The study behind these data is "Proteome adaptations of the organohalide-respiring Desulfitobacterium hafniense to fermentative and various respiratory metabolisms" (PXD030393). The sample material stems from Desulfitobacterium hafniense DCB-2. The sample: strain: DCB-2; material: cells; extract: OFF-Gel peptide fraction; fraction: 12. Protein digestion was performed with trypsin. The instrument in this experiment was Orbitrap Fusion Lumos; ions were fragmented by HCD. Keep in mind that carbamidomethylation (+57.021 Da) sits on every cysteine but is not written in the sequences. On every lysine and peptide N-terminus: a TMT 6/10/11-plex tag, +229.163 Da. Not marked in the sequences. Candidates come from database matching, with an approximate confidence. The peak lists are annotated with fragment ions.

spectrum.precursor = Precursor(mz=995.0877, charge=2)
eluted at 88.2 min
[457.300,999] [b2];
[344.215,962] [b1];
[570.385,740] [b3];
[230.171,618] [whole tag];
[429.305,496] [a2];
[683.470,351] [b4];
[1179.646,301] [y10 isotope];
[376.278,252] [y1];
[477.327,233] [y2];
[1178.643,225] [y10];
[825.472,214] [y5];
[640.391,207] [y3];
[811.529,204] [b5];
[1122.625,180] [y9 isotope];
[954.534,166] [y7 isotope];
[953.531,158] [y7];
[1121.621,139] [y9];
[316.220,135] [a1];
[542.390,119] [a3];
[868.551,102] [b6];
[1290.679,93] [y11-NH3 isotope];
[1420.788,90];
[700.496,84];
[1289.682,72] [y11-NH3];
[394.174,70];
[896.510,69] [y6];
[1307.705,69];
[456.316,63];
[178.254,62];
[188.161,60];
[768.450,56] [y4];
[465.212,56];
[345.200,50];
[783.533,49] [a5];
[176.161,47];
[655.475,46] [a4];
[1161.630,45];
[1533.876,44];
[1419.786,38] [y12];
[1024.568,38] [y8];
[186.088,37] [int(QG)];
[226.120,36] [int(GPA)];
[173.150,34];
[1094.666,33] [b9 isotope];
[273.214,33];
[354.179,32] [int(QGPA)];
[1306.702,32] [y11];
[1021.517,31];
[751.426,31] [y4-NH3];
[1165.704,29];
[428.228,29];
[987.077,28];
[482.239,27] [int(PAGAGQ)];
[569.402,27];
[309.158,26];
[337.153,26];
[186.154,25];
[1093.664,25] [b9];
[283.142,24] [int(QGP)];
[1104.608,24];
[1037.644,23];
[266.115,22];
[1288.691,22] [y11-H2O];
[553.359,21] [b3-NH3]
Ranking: {"NIILQGPAGAGQYTK": "firm"}
PTMs: only the fixed ones | Mass error: +7.4 ppm | Species: Desulfitobacterium hafniense | Neutral mass: 1988.161 Da | Order not shown by the fragments: none